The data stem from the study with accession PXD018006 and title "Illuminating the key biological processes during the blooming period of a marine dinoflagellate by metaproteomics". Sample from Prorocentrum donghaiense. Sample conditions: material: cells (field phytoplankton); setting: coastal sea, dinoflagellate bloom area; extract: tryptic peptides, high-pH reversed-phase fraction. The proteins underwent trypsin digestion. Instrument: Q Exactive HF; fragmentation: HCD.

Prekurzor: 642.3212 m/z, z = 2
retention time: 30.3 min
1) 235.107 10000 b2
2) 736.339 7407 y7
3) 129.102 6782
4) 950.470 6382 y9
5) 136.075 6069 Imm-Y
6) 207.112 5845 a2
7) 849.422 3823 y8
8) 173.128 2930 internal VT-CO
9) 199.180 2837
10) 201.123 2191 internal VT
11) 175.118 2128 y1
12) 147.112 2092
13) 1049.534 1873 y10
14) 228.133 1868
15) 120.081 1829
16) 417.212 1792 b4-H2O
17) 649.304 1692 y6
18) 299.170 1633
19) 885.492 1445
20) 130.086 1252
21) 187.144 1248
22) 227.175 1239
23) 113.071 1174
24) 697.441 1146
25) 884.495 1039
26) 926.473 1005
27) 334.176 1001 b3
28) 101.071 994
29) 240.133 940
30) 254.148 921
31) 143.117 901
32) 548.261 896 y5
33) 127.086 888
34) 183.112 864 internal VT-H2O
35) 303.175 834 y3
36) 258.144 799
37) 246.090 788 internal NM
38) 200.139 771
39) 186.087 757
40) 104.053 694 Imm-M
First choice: YAVTISTNMAGR (high, 99%)
PTMs: none
Molecular formula: C54H90N16O18S
Theoretical neutral mass: 1282.6340 Da
Intensity explained: 63%
Precursor neutral mass: 1282.628 Da
Order taken from the database: Y1-A2, N8-M9, A10-G11